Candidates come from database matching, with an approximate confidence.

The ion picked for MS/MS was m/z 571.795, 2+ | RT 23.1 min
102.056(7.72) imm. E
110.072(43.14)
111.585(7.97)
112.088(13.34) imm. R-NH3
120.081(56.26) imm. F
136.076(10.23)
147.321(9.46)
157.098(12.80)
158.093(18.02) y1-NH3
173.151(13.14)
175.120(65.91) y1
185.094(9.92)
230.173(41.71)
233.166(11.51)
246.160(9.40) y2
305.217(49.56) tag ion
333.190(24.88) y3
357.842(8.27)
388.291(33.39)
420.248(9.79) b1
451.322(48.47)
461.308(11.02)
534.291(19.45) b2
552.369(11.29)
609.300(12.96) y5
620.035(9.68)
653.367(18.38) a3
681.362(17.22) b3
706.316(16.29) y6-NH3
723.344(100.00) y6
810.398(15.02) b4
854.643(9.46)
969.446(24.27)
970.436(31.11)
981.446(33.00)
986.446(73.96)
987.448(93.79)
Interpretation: [+304.2071]-DNFESAR (99%)
Mods: a TMTpro tag on the N-terminus
Formula: C42[13C]7H76N12[15N]2O17
Bond coverage: 6 of 6
Source protein: Reelin (Reln, Q60841)
Precursor neutral mass: 1141.575 Da

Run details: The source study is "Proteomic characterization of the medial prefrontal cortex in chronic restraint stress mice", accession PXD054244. Source species: Mus musculus. The sample: material: medial prefrontal cortex. The enzyme used for digestion was trypsin. Measured on Orbitrap Fusion Lumos.